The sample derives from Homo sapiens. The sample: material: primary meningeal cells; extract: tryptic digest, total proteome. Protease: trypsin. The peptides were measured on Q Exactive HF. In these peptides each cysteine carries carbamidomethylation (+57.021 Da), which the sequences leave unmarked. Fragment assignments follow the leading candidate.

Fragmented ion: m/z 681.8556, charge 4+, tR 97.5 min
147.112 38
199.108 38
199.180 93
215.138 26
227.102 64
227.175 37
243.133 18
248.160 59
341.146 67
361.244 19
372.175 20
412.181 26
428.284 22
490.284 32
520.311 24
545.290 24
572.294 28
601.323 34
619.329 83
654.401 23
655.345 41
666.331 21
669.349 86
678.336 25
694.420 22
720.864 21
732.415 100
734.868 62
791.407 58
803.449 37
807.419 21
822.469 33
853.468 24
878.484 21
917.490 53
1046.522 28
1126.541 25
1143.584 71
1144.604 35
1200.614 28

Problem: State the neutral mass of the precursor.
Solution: 2723.393 Da, where the mass equals 4 times (m/z − 1.00728).

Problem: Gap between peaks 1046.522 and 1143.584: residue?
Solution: The peaks are 97.062 apart, matching proline (P) with residue mass 97.053.

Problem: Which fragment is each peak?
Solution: 147.112 is y1, 199.108 is internal PE-CO, 199.180 is a2, 215.138 is internal IT, 227.102 is internal PE, 227.175 is b2, 243.133 is internal LE, 248.160 is y2, 341.146 is internal PEN, 361.244 is y3, 372.175 is internal LEE, 412.181 is internal PENA, 490.284 is y4, 572.294 is y10 2+, 601.323 is y5-H2O, 619.329 is y5, 666.331 is b6, 669.349 is b12 2+, 732.415 is y6, 734.868 is b13 2+, 791.407 is b14 2+, 803.449 is y7, 878.484 is b8, 917.490 is y8, 1046.522 is y9, 1126.541 is y10-NH3, 1143.584 is y10, 1200.614 is b11

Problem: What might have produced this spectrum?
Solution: LLAAHCIVGHQHMIPENALEEITK
Conf.: almost certain